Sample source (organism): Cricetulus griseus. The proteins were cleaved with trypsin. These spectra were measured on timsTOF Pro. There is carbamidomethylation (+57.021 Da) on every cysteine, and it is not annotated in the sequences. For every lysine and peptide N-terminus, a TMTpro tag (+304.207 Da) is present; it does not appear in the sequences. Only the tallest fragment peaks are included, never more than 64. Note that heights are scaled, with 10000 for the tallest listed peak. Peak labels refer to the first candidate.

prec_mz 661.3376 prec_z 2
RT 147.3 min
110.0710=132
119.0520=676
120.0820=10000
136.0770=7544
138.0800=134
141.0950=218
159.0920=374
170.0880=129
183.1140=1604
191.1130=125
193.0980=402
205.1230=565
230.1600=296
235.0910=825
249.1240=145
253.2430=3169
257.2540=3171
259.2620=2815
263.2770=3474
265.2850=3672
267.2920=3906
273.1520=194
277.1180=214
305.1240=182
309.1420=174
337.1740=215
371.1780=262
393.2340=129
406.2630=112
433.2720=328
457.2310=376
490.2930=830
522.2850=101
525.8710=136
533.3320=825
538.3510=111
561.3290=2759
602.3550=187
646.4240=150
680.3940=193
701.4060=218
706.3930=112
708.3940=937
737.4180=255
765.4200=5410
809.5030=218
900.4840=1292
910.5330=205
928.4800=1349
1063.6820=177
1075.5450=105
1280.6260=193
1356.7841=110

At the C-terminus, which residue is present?
V (valine).

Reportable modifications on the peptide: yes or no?
No.

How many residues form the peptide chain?
Residue count: 10.

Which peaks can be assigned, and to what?
433.2720 [b2 +GA], 490.2930 [b3 +G], 561.3290 [b4 +A], 708.3940 [b5 +F], 765.4200 [b6 +G], 928.4800 [b7 +Y], 1075.5450 [b8 +F], 533.3320 [a4], 737.4180 [a6], 900.4840 [a7], 249.1240 [int. FE-CO], 277.1180 [int. FE], 120.0820 [imm F], 136.0770 [imm Y]

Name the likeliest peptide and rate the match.
* GAGAFGYFEV - 0.99

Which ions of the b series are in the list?
b2, b3, b4, b5, b6, b7 and b8.

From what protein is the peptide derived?
Catalase (CAT, P00432, Bos taurus), residues 78 to 87 (not unique: other genes encoding it, 1).

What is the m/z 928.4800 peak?
m/z 928.4800 is b7: the first 7 residues (GAGAFGY), charge 1+.